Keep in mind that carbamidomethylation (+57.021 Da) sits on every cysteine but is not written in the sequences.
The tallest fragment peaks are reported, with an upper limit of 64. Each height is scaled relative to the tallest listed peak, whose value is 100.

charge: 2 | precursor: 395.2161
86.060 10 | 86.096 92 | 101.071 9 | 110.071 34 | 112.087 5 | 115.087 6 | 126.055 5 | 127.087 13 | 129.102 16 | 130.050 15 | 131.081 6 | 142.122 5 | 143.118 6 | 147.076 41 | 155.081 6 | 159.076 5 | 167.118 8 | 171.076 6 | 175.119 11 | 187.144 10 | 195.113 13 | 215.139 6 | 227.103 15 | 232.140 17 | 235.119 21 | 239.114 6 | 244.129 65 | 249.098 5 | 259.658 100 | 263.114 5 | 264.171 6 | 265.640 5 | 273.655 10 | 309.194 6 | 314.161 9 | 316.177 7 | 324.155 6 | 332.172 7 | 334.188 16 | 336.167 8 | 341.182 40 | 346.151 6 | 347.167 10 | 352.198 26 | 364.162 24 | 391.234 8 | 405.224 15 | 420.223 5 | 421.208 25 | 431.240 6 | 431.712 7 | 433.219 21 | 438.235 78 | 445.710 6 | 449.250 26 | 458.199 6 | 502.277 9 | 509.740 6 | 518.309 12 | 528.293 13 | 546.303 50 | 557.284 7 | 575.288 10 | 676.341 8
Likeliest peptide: ITHPPPQ - 99%
Mods: none
Mass error: -0.6 ppm
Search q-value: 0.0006
Protein: Inhibin beta E chain (INHBE, P58166)
Protein positions: 63-69
Termini: one end was not made by the enzyme
Fragment assignments: 86.096 is imm L/I | 101.071 is imm Q | 110.071 is imm H | 130.050 is y1-NH3 | 147.076 is y1 | 167.118 is int. PP-CO | 187.144 is a2 | 195.113 is int. PP | 215.139 is b2 | 227.103 is y2-NH3 | 235.119 is int. HP | 239.114 is int. TH | 244.129 is y2 | 273.655 is b5^2 | 324.155 is y3-NH3 | 332.172 is int. HPP | 334.188 is b3-H2O | 336.167 is int. THP | 341.182 is y3 | 352.198 is b3 | 420.223 is y4-H2O | 421.208 is y4-NH3 | 431.240 is b4-H2O | 433.219 is int. THPP | 438.235 is y4 | 449.250 is b4 | 518.309 is a5 | 528.293 is b5-H2O | 546.303 is b5 | 575.288 is y5 | 676.341 is y6

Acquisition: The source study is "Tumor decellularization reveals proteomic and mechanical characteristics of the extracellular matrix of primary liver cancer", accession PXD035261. The sample was obtained from Homo sapiens. The proteins were cleaved with trypsin. Measured on Orbitrap Fusion Lumos (HCD).